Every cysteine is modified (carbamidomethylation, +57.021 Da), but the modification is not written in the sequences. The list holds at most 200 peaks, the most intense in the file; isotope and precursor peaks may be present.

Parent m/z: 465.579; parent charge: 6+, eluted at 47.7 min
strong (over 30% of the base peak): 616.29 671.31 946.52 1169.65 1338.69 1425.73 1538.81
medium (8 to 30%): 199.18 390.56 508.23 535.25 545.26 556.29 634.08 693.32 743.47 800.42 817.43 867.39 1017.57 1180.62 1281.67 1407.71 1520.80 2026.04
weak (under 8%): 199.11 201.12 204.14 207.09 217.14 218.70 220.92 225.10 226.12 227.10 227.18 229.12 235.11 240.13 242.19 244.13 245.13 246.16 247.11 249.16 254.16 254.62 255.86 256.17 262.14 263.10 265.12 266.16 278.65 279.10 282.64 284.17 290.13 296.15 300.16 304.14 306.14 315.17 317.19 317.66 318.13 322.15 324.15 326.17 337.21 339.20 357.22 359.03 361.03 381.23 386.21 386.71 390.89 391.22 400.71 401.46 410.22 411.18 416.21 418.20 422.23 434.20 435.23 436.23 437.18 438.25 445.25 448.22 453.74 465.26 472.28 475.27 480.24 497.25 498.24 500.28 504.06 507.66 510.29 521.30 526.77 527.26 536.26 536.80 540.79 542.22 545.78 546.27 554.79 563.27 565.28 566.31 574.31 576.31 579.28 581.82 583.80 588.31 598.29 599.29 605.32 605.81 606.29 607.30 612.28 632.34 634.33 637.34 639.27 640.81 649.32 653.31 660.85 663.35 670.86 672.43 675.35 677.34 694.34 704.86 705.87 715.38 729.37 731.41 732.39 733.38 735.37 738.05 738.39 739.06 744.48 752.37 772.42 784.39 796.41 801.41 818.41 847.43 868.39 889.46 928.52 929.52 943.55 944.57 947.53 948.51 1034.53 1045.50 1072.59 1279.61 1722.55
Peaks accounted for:
  284.17 y2 +HK
  381.23 y3 +P
  438.25 y4 +G
  946.52 y9
  1017.57 y10 +A
  1180.62 y11 +Y
  1281.67 y12 +T
  1338.69 y13 +G
  1425.73 y14 +S
  1538.81 y15 +L
  632.34 y18+++ +LDK
  2026.04 y19 +M
  738.05 y20+++ +W
  256.17 b3 +LAA
  266.16 y2-H2O
  579.28 y6-NH3
  675.35 y7-H2O
  928.52 y9-H2O
  500.28 y10-H2O++
  581.82 y11-H2O++
  660.85 y13-H2O++
  1407.71 y14-H2O
  704.86 y14-NH3++
  1520.80 y15-H2O
  796.41 b15-NH3++
  226.12 internal AGP
  240.13 internal AAP
  304.14 internal PSH-H2O
  322.15 internal PSH
  357.22 internal LDK
  411.18 internal SHW
  508.23 internal PSHW
  542.22 internal SHWM
  566.31 internal PRPSAG
  639.27 internal PSHWM
  738.39 y20+++ M+1
  929.52 y9-H2O M+1
  947.53 y9 M+1
Proposed sequence: LAAPSHWMLDKLSGTYAPRPSAGPHK
Estimated probability: 0.99
Elemental formula: C126H194N36O34S; Intensity explained: 41%; Cleavages seen: 14 of 25; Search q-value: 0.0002

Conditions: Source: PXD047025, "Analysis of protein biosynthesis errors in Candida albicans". The sample was sourced from Candida albicans. The proteins had been digested by trypsin. The mass spectrometer used for acquisition was Q Exactive.